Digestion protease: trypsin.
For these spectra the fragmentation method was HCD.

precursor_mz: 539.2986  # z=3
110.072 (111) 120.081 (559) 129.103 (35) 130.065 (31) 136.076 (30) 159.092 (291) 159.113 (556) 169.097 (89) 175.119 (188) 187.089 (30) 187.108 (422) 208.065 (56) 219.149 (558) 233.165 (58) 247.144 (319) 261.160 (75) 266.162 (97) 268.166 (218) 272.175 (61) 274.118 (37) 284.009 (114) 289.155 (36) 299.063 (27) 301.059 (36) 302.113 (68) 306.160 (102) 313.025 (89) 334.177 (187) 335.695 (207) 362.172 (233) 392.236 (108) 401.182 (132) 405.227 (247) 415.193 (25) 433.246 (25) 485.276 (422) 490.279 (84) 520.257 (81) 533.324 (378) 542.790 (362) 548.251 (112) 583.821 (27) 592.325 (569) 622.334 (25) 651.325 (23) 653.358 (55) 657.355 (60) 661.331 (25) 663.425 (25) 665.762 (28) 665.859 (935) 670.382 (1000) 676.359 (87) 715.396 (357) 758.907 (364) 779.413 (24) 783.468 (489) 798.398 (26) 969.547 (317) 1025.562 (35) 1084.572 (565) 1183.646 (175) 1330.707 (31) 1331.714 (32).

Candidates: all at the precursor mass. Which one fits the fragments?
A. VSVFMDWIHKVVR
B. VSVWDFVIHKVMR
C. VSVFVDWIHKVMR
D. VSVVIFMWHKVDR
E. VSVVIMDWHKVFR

Choice C, VSVFVDWIHKVMR. The number of matched b and y ions is 9 for A, 13 for B, 20 for C, 6 for D and 6 for E.

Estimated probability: 99%
Peak identities:
110.072,imm H
120.081,imm F
159.092,imm W
159.113,a2
169.097,b2-18
175.119,y1
187.108,b2
219.149,int(VF-28)
247.144,int(VF)
266.162,int(HK)
268.166,b3-18
274.118,int(DW-28)
302.113,int(DW)
306.160,y2
334.177,int(SVF)
335.695,y5^2
362.172,int(FVD)
392.236,y6^2
401.182,int(VDW)
405.227,y3
433.246,b4
485.276,y7^2
533.324,y4
542.790,y8^2
548.251,int(FVDW)
592.325,y9^2
653.358,y5-17
665.859,y10^2
670.382,y5
715.396,y11^2
758.907,y12^2
783.468,y6
969.547,y7
1084.572,y8
1183.646,y9
1330.707,y10
1331.714,y10+i